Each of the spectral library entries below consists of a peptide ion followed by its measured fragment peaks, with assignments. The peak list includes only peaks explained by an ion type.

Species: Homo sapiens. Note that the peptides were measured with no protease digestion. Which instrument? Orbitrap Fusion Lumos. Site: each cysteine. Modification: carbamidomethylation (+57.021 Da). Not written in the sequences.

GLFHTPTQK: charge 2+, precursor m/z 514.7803
110.071|4 = immonium H
120.081|10 = immonium F
129.102|15 = y1-18
130.086|4 = y1-17
143.118|9 = a2
147.113|11 = y1
171.113|3 = b2
257.160|2 = y2-18
275.171|2 = y2
300.154|3 = internal TPT
427.242|4 = a4
455.236|5 = b4
473.270|15 = y4
505.774|14 = prec-18^2
556.286|13 = b5
574.319|17 = y5
693.367|10 = y6-18
711.377|31 = y6
736.376|5 = b7-18
754.389|4 = b7
840.434|11 = y7-18
858.445|31 = y7
864.431|3 = b8-18
1028.551|100 = prec
Assignment confidence: 99%

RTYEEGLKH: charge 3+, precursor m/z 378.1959
102.055|50 = immonium E
110.071|24 = immonium H
112.087|3 = immonium R-17
136.076|42 = immonium Y
143.118|6 = internal GL-28
156.076|75 = y1
171.113|2 = internal GL
230.161|8 = a2
240.145|6 = b2-18
241.129|3 = b2-17
242.186|5 = internal LK
258.155|37 = b2
266.161|4 = y2-18
284.171|20 = y2
292.164|2 = y5^2
393.224|53 = a3
397.255|11 = y3
403.209|2 = b3-18
404.190|2 = b3-17
421.218|100 = b3
428.249|3 = internal EGLK
454.276|46 = y4
522.266|37 = a4
532.249|2 = b4-18
533.235|4 = b4-17
550.261|85 = b4
565.308|44 = y5-18
583.319|11 = y5
651.308|11 = a5
679.303|10 = b5
694.351|11 = y6-18
712.362|3 = y6
736.325|10 = b6
821.411|6 = a7
849.408|3 = b7
1132.570|26 = prec
Assignment confidence: 99%

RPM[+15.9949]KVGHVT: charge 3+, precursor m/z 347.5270
110.071|14 = immonium H
112.086|3 = immonium R-17
120.065|10 = y1
219.133|4 = y2
226.165|2 = a2
237.133|5 = b2-17
254.160|15 = b2
294.155|19 = internal VGH
337.197|9 = b3-64
356.192|3 = y3
393.223|6 = internal VGHV
402.718|4 = b7-18^2
413.214|8 = y4
422.250|2 = internal KVGH
465.294|4 = b4-64
512.282|2 = y5
529.291|5 = b4
758.439|100 = b7-64
794.441|36 = a7
822.437|68 = b7
Assignment confidence: 99%